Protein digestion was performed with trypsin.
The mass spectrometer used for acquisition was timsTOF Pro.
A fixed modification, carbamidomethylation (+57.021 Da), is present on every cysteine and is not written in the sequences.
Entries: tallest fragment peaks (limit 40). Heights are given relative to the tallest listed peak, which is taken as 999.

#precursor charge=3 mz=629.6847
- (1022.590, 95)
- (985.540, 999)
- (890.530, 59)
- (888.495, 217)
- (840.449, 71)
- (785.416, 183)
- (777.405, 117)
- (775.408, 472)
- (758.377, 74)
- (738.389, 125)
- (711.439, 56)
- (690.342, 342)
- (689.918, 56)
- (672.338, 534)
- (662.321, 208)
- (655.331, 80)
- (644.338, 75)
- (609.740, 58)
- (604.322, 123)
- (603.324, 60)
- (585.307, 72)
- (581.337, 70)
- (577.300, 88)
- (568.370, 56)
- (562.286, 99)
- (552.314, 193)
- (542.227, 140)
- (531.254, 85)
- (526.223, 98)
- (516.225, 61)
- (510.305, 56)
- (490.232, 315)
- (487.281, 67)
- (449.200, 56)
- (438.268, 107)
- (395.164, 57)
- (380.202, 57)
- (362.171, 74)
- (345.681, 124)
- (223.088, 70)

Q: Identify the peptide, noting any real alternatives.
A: TM[Oxidation]LQISIVPIINNWTK, confident, 99%

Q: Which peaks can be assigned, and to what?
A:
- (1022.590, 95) ?
- (985.540, 999) y_8
- (890.530, 59) ?
- (888.495, 217) y_7
- (840.449, 71) ?
- (785.416, 183) b_7-H2O
- (777.405, 117) ?
- (775.408, 472) y_6
- (758.377, 74) y_6-NH3
- (738.389, 125) internal PIINNW
- (711.439, 56) ?
- (690.342, 342) b_6
- (689.918, 56) ?
- (672.338, 534) b_6-H2O
- (662.321, 208) y_5
- (655.331, 80) ?
- (644.338, 75) ?
- (609.740, 58) ?
- (604.322, 123) ?
- (603.324, 60) b_5
- (585.307, 72) b_5-H2O
- (581.337, 70) ?
- (577.300, 88) ?
- (568.370, 56) ?
- (562.286, 99) ?
- (552.314, 193) internal PIINN
- (542.227, 140) ?
- (531.254, 85) y_4-NH3
- (526.223, 98) ?
- (516.225, 61) ?
- (510.305, 56) ?
- (490.232, 315) b_4
- (487.281, 67) ?
- (449.200, 56) ?
- (438.268, 107) internal PIIN
- (395.164, 57) ?
- (380.202, 57) ?
- (362.171, 74) b_3
- (345.681, 124) ?
- (223.088, 70) ?

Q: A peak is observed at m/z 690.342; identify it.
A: m/z 690.342, ion b_6, the first 6 residues (TMLQIS), charge 1+.

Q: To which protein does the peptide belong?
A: Phospholipid transfer protein (GSONMT00082489001, A0A060W0L0, Oncorhynchus mykiss), residues 420 to 435 (shared; other genes: 6).